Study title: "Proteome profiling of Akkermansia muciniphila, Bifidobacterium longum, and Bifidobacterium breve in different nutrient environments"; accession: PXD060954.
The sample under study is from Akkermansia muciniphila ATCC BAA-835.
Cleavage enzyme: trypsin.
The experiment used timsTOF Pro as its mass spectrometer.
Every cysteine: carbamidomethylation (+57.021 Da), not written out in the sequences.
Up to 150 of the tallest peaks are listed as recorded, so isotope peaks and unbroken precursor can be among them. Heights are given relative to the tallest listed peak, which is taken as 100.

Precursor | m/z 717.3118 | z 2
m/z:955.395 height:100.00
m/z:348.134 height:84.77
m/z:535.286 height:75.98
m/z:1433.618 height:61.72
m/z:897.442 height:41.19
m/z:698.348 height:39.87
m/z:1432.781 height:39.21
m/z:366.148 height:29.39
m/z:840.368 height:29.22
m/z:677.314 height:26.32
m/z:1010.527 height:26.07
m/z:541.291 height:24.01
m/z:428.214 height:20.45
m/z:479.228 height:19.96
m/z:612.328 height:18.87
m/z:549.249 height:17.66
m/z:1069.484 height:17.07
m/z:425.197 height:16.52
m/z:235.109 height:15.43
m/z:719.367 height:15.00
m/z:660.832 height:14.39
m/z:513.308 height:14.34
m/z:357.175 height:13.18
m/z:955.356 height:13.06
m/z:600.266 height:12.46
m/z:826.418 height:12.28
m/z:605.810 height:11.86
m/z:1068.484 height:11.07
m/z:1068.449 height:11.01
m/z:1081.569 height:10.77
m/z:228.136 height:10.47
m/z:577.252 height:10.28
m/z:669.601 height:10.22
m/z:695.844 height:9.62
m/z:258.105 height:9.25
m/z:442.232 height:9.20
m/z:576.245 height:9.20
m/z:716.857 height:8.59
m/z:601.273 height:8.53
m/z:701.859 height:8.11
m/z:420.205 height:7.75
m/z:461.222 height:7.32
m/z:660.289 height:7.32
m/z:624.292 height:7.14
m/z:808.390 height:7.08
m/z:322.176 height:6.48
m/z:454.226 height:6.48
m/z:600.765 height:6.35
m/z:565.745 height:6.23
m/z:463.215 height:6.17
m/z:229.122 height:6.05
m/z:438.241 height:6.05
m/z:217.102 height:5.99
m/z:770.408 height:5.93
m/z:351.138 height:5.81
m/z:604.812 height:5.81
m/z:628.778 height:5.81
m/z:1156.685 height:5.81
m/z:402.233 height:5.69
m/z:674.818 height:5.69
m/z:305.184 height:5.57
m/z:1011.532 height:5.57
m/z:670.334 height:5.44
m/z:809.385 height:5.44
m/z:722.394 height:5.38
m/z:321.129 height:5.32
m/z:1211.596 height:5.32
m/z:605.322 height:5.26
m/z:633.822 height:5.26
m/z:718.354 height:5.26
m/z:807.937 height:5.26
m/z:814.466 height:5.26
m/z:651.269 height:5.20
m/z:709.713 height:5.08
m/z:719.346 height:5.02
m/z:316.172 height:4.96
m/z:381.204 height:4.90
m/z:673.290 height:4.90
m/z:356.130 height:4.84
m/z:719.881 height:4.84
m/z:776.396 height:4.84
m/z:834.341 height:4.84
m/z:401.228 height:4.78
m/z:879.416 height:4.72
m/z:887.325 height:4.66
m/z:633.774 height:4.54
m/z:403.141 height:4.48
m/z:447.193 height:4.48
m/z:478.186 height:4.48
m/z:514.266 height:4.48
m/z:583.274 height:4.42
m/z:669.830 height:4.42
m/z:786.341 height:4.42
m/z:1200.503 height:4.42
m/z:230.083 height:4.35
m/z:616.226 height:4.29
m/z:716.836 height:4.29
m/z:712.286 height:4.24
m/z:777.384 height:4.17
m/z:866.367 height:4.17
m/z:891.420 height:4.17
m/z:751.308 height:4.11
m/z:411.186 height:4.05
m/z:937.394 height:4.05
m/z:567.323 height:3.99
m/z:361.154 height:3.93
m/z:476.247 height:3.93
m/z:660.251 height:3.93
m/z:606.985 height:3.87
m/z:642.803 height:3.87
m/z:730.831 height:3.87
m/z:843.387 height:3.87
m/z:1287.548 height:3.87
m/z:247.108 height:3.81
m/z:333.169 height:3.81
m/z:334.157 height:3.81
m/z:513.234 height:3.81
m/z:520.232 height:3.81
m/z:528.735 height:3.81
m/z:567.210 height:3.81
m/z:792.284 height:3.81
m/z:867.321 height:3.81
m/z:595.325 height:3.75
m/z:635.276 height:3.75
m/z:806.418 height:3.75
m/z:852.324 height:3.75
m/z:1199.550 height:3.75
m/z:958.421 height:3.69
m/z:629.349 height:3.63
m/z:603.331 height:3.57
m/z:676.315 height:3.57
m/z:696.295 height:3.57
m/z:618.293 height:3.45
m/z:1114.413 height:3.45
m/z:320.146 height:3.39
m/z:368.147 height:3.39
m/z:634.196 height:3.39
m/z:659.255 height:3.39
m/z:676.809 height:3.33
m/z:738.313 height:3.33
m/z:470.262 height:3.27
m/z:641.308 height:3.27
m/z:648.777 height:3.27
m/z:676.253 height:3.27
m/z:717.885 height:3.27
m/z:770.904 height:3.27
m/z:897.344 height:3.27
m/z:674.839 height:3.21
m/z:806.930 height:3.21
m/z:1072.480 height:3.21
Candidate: FSMIDYQEDSAK (prob. 99%)
Modified residues: none
Molecular formula: C62H92N14O23S
Mass error: -6.3 ppm
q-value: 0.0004
Neutral mass: 1432.609 Da
Stretches of unproven order: F1-S2, S10-K12
Peaks accounted for:
235.109	b2
305.184	y3
348.134	b3-H2O
366.148	b3
420.205	y4
447.193	internal SMID
461.222	b4-H2O
479.228	b4
549.249	y5
576.245	b5-H2O
600.266	y10^2
600.765	y10^2+i
635.276	y11-NH3^2
660.289	y6-NH3
677.314	y6
840.368	y7
937.394	y8-H2O
955.395	y8
1068.484	y9
1433.618	precursor